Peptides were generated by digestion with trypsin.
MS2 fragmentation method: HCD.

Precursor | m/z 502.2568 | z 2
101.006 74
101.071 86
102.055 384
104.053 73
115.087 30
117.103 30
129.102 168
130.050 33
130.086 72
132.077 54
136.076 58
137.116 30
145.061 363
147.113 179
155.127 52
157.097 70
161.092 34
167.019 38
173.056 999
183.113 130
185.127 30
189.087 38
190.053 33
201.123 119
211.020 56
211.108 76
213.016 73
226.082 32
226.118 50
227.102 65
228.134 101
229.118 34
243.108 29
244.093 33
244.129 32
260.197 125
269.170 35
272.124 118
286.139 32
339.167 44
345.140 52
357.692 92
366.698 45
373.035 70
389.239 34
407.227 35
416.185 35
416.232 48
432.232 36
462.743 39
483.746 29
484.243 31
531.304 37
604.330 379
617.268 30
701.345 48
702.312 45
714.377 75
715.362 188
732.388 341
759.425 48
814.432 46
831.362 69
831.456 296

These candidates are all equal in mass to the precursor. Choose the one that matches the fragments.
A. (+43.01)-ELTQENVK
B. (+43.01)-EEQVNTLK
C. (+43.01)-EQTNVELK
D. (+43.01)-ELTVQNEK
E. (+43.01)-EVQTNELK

Candidate E. Compare the matched b and y ions: 5 for A, 5 for B, 6 for C, 5 for D and 10 for E.

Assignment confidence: 99%
Peaks accounted for:
101.07 → immonium Q
102.06 → immonium E
129.10 → y1-H2O
130.09 → y1-NH3
145.06 → a1
147.11 → y1
173.06 → b1
226.08 → internal-NE-H2O
228.13 → internal-VQ
244.09 → internal-NE
244.13 → a2
260.20 → y2
272.12 → b2
345.14 → internal-TNE
357.69 → y6-H2O²⁺
366.70 → y6²⁺
389.24 → y3
407.23 → y7-H2O²⁺
416.23 → y7²⁺
604.33 → y5
714.38 → y6-H2O
715.36 → y6-NH3
732.39 → y6
814.43 → y7-NH3
831.46 → y7